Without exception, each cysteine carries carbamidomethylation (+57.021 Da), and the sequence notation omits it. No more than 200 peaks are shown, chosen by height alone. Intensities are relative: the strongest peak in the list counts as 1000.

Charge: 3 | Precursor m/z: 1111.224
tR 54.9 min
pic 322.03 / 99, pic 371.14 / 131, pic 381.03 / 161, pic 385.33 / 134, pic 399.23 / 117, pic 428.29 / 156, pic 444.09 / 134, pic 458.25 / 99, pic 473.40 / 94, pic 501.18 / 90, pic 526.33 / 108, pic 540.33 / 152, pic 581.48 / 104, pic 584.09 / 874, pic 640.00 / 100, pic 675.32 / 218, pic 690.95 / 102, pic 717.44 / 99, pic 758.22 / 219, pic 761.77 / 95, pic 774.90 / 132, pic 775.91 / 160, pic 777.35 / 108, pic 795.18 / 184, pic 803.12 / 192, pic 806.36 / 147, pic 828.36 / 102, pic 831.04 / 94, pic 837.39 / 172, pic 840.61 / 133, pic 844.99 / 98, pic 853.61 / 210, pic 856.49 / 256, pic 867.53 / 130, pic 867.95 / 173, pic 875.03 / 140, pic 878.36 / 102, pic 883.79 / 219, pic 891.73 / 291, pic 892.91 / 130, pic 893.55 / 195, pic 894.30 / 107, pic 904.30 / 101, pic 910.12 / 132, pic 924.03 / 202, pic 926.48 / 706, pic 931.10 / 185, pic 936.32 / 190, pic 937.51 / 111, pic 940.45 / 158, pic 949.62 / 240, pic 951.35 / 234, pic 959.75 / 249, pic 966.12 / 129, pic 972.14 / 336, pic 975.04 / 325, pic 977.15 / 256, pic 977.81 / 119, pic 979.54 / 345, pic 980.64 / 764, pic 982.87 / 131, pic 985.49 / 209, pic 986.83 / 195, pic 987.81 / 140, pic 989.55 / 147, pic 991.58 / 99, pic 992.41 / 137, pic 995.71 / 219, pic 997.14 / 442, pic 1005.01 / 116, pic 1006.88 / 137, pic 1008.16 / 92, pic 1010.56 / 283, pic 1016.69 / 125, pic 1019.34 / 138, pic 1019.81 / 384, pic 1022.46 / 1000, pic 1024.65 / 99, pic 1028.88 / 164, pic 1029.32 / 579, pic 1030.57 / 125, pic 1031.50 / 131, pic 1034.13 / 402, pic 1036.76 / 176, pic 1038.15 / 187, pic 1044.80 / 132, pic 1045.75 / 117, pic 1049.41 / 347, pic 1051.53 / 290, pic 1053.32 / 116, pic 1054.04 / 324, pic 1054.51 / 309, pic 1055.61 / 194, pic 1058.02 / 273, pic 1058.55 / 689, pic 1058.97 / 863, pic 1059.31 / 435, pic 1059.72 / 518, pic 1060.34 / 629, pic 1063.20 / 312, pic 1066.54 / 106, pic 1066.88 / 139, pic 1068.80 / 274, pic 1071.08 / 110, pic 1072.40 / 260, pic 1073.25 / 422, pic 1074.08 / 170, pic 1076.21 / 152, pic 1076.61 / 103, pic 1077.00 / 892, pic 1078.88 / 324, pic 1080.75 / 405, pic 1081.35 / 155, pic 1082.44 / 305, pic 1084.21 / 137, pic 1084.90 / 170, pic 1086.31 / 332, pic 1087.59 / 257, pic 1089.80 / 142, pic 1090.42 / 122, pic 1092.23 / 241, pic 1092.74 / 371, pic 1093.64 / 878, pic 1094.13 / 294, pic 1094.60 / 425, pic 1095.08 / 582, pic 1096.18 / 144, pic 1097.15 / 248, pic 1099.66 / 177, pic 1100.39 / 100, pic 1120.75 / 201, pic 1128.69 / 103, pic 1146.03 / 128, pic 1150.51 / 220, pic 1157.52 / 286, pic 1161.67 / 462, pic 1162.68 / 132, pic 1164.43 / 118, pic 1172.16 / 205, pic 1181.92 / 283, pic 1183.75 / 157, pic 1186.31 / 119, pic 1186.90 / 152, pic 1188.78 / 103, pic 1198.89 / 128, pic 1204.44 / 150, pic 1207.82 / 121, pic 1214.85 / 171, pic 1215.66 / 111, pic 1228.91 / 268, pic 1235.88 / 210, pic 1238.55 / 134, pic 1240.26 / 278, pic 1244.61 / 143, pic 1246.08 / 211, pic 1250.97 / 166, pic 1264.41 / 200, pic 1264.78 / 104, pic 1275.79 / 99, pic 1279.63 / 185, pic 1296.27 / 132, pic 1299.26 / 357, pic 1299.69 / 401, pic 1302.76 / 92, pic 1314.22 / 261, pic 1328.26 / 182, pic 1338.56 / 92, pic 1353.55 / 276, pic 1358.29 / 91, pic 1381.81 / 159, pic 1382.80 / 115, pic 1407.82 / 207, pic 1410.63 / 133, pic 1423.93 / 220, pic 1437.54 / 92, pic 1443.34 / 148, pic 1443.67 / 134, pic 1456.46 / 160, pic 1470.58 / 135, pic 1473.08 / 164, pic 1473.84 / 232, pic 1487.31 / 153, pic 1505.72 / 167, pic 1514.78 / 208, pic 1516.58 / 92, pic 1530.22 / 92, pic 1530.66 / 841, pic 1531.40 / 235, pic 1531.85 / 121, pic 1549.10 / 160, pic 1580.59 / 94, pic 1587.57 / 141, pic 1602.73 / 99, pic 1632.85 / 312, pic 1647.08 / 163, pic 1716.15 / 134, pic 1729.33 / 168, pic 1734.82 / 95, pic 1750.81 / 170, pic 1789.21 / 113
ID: GMNGSAPVKPLNQSALYGNSALGGGLAAGYQDPR [0.90]
Formula: C143H227N43O47S; Cleavages seen: 12 of 33; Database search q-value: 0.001; Neutral mass: 3330.650 Da
Fragment annotation: 584.09 b(12)^2, 1530.66 b(32)^2, 1029.32 b(21)^2, 1161.67 y(12), 1019.81 y(21)^2, 1299.26 b(28)^2, 1086.31 b(22)^2, 1407.82 y(28)^2, 893.55 b(18)^2, 1381.81 b(14), 940.45 y(19)^2, 1443.34 y(29)^2, 806.36 y(7), 1162.68 y(12) iso1, 1382.80 b(14) iso1

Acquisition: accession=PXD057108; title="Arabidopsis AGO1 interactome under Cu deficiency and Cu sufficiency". The sample was prepared from Arabidopsis thaliana. Experimental condition: strain: Col-0; material: seedlings; time: 12 days growth; extract: Strep-Tactin affinity purification of TST-AGO1 complexes. For digestion, trypsin was used. The instrument in this experiment was Orbitrap Fusion; ions were fragmented by CID. Fragments were measured at unit resolution, so match them within 0.5 m/z.